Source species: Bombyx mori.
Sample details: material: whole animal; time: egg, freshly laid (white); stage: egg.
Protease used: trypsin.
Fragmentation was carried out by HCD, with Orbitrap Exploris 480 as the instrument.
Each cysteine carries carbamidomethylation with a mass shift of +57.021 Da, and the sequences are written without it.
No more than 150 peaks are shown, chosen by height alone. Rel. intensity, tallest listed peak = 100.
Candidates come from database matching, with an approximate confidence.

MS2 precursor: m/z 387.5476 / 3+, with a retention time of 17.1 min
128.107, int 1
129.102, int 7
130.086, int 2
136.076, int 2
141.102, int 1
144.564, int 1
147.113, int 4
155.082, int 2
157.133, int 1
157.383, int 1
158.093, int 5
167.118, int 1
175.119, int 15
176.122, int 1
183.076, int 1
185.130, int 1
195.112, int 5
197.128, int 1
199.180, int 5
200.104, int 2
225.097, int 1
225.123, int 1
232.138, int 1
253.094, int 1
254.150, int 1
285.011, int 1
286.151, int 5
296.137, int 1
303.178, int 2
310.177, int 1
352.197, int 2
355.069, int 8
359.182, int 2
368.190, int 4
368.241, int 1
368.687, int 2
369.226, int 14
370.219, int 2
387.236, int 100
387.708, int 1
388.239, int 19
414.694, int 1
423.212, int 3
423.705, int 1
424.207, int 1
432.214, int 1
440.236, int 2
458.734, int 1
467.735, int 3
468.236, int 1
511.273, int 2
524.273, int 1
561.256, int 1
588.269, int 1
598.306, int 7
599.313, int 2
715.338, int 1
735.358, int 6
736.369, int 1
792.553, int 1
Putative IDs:
1. LLAQHSAHQR (firm)
Modifications: none
Molecular formula: C49H81N19O14
Calculated monoisotopic mass: 1159.6210 Da
Bonds covered: 9 of 9
Observed mass: 1159.621 Da
Residues the ladder does not order: none
Explained peaks: 175.119 (y1 +R), 303.178 (y2 +Q), 440.236 (y3 +H), 511.273 (y4 +A), 598.306 (y5 +S), 735.358 (y6 +H), 368.190 (y6 2+), 432.214 (y7 2+ +Q), 467.735 (y8 2+ +A), 524.273 (y9 2+ +L), 158.093 (y1-NH3), 286.151 (y2-NH3), 423.212 (y3-NH3), 359.182 (y6-H2O 2+), 423.705 (y7-NH3 2+), 458.734 (y8-H2O 2+), 352.197 (b7-H2O 2+), 199.180 (a2), 157.133 (internal LA-CO), 185.130 (internal LA), 200.104 (internal AQ), 225.097 (internal HS), 296.137 (internal HSA), 176.122 (y1 isotope), 368.687 (y6 2+ isotope), 424.207 (y7-NH3 2+ isotope), 468.236 (y8 2+ isotope), 599.313 (y5 isotope)